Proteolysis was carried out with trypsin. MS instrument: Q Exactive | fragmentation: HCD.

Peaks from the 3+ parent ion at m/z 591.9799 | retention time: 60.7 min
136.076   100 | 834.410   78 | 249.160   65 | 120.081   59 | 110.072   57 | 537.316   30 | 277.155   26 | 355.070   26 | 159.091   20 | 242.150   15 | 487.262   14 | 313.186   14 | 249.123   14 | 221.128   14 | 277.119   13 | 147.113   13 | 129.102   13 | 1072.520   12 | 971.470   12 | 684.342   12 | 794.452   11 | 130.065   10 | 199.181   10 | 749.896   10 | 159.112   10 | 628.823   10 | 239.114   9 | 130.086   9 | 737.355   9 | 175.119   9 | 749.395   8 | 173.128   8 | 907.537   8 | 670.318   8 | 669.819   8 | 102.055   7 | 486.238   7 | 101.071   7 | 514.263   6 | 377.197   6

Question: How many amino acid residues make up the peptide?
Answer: 15 amino acid residues.

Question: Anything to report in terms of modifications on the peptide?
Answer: None.

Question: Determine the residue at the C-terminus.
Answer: Arginine, symbol R.

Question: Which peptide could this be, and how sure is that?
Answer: YLLQALTHPSYPTNR (confidence 99%)

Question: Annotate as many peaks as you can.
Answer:
- 101.071: immonium Q
- 110.072: immonium H
- 136.076: immonium Y
- 175.119: y1
- 239.114: internal TH
- 242.150: internal LQ
- 249.160: a2
- 277.155: b2
- 313.186: internal LQA
- 486.238: y8^2+
- 487.262: y4
- 628.823: y11^2+
- 737.355: y6
- 749.395: y13^2+
- 749.896: y13^2+ isotope
- 834.410: y7
- 971.470: y8
- 1072.520: y9

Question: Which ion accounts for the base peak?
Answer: It is immonium Y at m/z 136.076: the immonium ion of tyrosine.

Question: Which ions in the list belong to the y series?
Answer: y1, y4, y6, y7, y8, y9, y11 and y13.